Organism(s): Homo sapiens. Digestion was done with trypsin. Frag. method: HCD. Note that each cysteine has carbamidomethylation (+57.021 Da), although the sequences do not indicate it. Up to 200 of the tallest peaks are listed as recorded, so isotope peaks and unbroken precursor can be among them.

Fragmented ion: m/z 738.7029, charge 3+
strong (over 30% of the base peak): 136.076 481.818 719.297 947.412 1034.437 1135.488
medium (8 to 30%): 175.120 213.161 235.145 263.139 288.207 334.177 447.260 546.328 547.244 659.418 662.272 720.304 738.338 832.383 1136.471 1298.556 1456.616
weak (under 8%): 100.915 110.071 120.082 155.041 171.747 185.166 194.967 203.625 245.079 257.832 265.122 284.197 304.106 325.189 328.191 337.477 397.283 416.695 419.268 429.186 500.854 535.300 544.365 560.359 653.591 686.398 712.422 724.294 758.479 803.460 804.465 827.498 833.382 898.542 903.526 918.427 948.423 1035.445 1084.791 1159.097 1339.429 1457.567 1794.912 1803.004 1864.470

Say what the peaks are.
m/z 719.297: y6
m/z 136.076: Y immonium
m/z 1034.437: y9
m/z 1135.488: y10
m/z 947.412: y8
m/z 334.177: b3
m/z 832.383: y7
m/z 235.145: a2
m/z 546.328: b5
m/z 263.139: b2
m/z 720.304: y6 13C
m/z 662.272: y5
m/z 1456.616: y13
m/z 447.260: b4
m/z 1298.556: y11
m/z 213.161: IV internal
m/z 547.244: y4
m/z 659.418: b6
m/z 175.120: y1
m/z 758.479: b7
m/z 416.695: y7^2
m/z 833.382: y7 13C
m/z 185.166: IV-CO internal
m/z 1035.445: y9 13C
m/z 948.423: y8 13C
m/z 898.542: b9-H2O
m/z 284.197: AIV internal
m/z 419.268: a4
m/z 827.498: b8-H2O
m/z 397.283: AIVL internal
m/z 265.122: y4-H2O^2
m/z 245.079: DE internal

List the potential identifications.
VYAIVLVSAYTSDLGDENER
Estimated confidence: 99%